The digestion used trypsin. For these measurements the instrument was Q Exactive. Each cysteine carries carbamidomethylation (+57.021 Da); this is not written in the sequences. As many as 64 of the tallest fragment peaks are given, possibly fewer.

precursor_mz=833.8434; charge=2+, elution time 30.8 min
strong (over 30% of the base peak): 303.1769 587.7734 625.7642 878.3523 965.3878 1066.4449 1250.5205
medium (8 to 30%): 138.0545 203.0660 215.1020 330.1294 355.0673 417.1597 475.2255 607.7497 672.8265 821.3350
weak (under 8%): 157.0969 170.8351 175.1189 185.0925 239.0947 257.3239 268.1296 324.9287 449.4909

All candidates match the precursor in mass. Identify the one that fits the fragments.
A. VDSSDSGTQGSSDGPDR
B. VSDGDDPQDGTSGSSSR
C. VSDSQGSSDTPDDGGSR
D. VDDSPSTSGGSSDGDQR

D
Matching b and y ions: 2 for A, 1 for B, 1 for C and 12 for D.

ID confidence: almost certain, 99%
Fragment assignments: 157.0969 -> internal SP-CO, 175.1189 -> y1, 185.0925 -> internal SP, 203.0660 -> internal DS, 215.1020 -> b2, 303.1769 -> y2, 330.1294 -> b3, 417.1597 -> b4, 475.2255 -> y4, 625.7642 -> y13^2+, 821.3350 -> y8, 878.3523 -> y9, 965.3878 -> y10, 1066.4449 -> y11, 1250.5205 -> y13